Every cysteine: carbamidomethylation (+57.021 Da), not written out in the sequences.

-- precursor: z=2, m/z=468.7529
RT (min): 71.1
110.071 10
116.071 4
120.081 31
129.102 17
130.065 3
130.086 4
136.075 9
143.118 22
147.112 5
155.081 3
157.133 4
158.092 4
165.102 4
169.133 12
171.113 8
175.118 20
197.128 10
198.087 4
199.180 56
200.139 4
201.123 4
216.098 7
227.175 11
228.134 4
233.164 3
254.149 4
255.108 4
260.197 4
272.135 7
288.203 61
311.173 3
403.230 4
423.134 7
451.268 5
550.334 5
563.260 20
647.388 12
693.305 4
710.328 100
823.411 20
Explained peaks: y1 +R 175.118, y2 +L 288.203, y3 +D 403.230, y4 +C 563.260, y5 +F 710.328, y6 +I 823.411, b2 +II 227.175, y1-NH3 158.092, y5-NH3 693.305, a2 199.180, internal FCD 423.134, imm(F) 120.081
Potential peptides:
1. IIFCDLR (0.99)
PTMs: only the fixed ones; Molecular formula: C42H69N11O11S; Theoretical neutral mass: 935.4899 Da; Observed mass: 935.491 Da

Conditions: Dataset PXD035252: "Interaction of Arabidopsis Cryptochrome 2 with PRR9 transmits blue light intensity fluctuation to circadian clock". The sample was prepared from Arabidopsis thaliana. Sample details: genotype: PRR9:PRR9-GFP transgenic; material: seedlings; treatment: blue light 40 µmol m-2 s-1; time: 5 h blue light from ZT0 (ZT5); medium: MS medium with 3% sucrose; extract: GFP-Trap immunoprecipitation of PRR9-GFP, on-bead trypsin digest. Protease used: trypsin. Peptides were fragmented with HCD and the spectra were recorded on Orbitrap Fusion Lumos.